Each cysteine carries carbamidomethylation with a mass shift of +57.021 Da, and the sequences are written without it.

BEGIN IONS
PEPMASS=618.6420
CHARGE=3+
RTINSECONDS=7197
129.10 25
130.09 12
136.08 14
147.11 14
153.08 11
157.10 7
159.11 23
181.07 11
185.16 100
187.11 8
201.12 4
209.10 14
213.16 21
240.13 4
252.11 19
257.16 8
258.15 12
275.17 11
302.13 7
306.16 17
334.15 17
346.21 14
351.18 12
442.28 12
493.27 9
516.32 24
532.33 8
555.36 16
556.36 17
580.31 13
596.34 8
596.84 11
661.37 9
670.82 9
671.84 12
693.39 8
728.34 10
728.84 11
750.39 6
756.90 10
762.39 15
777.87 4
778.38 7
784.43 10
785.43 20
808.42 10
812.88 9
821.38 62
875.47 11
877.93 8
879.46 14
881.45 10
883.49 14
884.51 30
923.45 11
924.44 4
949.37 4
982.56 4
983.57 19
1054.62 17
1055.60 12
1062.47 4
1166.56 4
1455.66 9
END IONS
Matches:
1. VISVDSSDKDDLSFAQK (99%)
Modifications: none
Molecular formula: C79H128N20O31
Monoisotopic mass: 1852.9054 Da
Matched intensity: 46%
Backbone bonds with an ion: 14 of 16
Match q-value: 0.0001
Protein match: Neuraminyllactose-binding hemagglutinin (F7218_04580, A0A1Q4MYX9)
Position in protein: 98-114
Residues the ladder does not order: D8-K9
Peak annotations:
185.16 → a2
821.38 → y15 2+
129.10 → y1-H2O
213.16 → b2
147.11 → y1
346.21 → y3
580.31 → y5
130.09 → y1-NH3
258.15 → y2-NH3
923.45 → y8
275.17 → y2
728.84 → y13 2+ isotope
728.34 → y13 2+
808.42 → y7
1455.66 → y13
493.27 → y4
670.82 → y12 2+
812.88 → y15-NH3 2+
877.93 → y16 2+
257.16 → y2-H2O
693.39 → y6
302.13 → int SVD
778.38 → y14 2+ isotope
777.87 → y14 2+
1166.56 → y10

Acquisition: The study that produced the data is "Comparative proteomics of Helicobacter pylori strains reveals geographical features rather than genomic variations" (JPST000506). The sample: organism: Helicobacter pylori. Cleavage enzyme: trypsin.